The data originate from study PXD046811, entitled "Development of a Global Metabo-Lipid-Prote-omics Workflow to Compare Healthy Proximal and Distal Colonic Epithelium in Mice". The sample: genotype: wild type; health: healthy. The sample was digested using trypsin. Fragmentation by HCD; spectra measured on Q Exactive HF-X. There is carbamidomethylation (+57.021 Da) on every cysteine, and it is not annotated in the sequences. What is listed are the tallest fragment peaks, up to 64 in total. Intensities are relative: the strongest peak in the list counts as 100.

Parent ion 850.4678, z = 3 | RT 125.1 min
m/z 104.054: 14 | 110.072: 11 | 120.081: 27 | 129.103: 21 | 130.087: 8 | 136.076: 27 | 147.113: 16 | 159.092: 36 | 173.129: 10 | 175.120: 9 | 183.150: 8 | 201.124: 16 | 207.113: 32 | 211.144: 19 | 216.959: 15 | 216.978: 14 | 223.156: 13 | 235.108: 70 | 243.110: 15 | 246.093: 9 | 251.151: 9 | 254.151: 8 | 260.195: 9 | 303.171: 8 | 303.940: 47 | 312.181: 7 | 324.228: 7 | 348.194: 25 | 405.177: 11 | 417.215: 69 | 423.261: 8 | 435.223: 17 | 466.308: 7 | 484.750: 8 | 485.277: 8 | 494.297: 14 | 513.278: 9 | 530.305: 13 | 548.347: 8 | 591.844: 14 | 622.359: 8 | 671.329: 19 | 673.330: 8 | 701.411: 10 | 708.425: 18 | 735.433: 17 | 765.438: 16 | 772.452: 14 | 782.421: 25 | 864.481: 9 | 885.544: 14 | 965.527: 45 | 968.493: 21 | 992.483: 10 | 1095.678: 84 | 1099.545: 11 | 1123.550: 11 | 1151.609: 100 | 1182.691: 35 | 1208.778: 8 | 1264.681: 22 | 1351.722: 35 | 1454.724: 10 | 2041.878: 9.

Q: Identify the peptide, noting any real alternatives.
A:
  HIVYPTAWMNQLPLLAAIEIQK	almost certain, 98%

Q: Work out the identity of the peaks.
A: 104.054: imm M; 110.072: imm H; 129.103: y1-H2O; 130.087: y1-NH3; 136.076: imm Y; 147.113: y1; 159.092: imm W; 223.156: a2; 251.151: b2; 324.228: LPL internal; 484.750: b8++; 513.278: b4; 548.347: y10++; 671.329: b11++; 701.411: y6; 772.452: y7; 782.421: b7; 885.544: y8; 968.493: b8; 1095.678: y10; 1099.545: b9; 1208.778: y11; 1454.724: b12
Likely interfering peptide: AYLSIWTELQAYIK [z=2] - 235.108: b2; 260.195: y2; 348.194: b3; 423.261: y3; 435.223: b4; 494.297: y4; 622.359: y5; 864.481: y7; 965.527: y8; 1151.609: y9; 1351.722: y11